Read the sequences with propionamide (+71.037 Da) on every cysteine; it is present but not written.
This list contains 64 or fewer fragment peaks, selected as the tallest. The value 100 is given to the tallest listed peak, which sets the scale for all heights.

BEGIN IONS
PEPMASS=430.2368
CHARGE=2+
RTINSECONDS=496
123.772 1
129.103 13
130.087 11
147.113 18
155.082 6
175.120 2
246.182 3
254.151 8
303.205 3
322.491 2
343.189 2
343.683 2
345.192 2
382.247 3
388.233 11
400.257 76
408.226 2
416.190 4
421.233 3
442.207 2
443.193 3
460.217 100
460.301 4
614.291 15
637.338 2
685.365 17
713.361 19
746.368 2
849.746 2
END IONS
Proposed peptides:
1) TSRDPGVK	near certain
Monoisotopic mass: 858.4559 Da
Precursor mass error: +3.6 ppm
Matched intensity: 89%
Backbone bonds with an ion: 5 of 7
Observed mass: 858.459 Da
Termini: one end was not made by the enzyme
Annotation:
ion	m/z
y1	147.113
y2	246.182
y3	303.205
y4	400.257
b3	345.192
b4	460.217
b6	614.291
b7	713.361
y1-H2O	129.103
y1-NH3	130.087
y4-H2O	382.247
b4-H2O	442.207
b4-NH3	443.193
a7	685.365
prec-H2O^2	421.233
int PG	155.082
int PGV	254.151

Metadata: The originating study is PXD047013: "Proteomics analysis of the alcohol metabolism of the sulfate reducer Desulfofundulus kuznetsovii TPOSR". The sample was taken from Desulfofundulus sp. TPOSR. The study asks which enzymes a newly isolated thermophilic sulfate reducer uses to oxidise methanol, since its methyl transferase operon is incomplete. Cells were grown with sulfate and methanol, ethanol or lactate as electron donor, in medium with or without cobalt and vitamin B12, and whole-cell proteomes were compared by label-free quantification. Digest: trypsin. Precursors were fragmented using HCD; instrument: Orbitrap Exploris 480.